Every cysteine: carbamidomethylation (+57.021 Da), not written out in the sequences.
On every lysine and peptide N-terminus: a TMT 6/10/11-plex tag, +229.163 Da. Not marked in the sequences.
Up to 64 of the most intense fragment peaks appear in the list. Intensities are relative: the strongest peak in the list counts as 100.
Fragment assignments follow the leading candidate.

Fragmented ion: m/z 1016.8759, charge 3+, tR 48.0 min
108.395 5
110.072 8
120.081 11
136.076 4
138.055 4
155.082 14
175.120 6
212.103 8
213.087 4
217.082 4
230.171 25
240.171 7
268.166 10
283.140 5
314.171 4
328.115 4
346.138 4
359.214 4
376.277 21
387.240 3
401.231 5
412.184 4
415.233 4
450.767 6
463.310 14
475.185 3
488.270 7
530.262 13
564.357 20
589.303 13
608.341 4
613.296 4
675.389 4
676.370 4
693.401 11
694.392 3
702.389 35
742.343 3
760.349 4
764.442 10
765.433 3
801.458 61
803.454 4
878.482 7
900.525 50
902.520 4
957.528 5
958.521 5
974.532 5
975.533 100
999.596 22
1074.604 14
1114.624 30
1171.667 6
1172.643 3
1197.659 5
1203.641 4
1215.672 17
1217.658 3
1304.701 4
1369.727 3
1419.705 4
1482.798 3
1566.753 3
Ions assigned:
120.081,Imm-F
155.082,internal-PG
212.103,internal-PN
217.082,internal-DT
230.171,tag ion
268.166,internal-PGI
283.140,internal-PNA
314.171,internal-VVD
359.214,b1
376.277,y1
412.184,internal-PNAE
415.233,internal-PGIF
463.310,y2
488.270,y7++
530.262,internal-PGIFD
564.357,y3
589.303,b3
675.389,y4-H2O
676.370,y4-NH3
693.401,y4
702.389,b4
764.442,y5
801.458,b5
878.482,y6
900.525,b6
957.528,y7-H2O
975.533,y7
999.596,b7
1074.604,y8
1114.624,b8
1197.659,b9-H2O
1203.641,y9
1215.672,b9
1304.701,y10
Possible identities:
  ETELVVVDTPGIFDTEVPNAETSK, 99%
Modifications: only the fixed ones; Molecular formula: C129[13C]8H220N28[15N]2O47; Monoisotopic mass: 3047.5956 Da; Error: +3.4 ppm; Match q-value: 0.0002; Species: Homo sapiens; Precursor neutral mass: 3047.606 Da

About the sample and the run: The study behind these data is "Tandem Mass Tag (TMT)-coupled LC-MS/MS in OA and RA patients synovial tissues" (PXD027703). The material is from Homo sapiens. Experimental condition: run type: fraction series; material: synovial tissue; mixed groups: rheumatoid arthritis pools and osteoarthritis pools; extract: high pH reversed-phase peptide fraction. Digestion enzyme: trypsin. MS instrument: Q Exactive | fragmentation: HCD.